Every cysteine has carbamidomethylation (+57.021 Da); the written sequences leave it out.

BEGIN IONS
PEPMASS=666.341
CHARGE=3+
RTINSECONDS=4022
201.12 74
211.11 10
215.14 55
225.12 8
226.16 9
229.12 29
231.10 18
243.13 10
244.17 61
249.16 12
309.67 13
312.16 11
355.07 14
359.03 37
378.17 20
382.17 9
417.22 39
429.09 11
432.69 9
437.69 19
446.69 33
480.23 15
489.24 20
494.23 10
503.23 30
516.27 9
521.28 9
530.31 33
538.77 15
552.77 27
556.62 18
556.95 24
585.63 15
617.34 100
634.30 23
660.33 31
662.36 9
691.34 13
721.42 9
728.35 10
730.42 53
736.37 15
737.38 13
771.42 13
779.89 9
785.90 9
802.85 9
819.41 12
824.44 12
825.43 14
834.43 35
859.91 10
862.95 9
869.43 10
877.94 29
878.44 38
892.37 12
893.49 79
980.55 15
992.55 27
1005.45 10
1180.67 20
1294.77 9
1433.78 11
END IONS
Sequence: ELSPVAEQLVYLSLGNAR + a calcium ion in place of two protons (+37.947 Da) (site open)
Est. probability: 0.90
Could also be: none found
Neutral mass: 1996.001 Da
Ion assignments: 201.12 [internal LS], 215.14 [a2], 225.12 [b2-H2O], 243.13 [b2], 312.16 [b3-H2O], 417.22 [y4], 530.31 [y5], 556.62 [y15^3+], 556.95 [y15^3+ 13C], 585.63 [y16^3+], 617.34 [y6], 660.33 [prec-H2O^3+], 730.42 [y7], 736.37 [y13^2+], 785.90 [y14^2+], 825.43 [y15-H2O^2+], 834.43 [y15^2+], 869.43 [y16-NH3^2+], 877.94 [y16^2+], 878.44 [y16^2+ 13C], 892.37 [b8], 893.49 [y8], 992.55 [y9], 1005.45 [b9]

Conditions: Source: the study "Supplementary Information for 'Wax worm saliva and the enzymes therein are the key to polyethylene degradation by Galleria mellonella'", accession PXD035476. Source species: Galleria mellonella. The sample: material: saliva; time: larva; medium: beeswax. The proteins underwent trypsin digestion. Mass spectrometer: Q Exactive HF.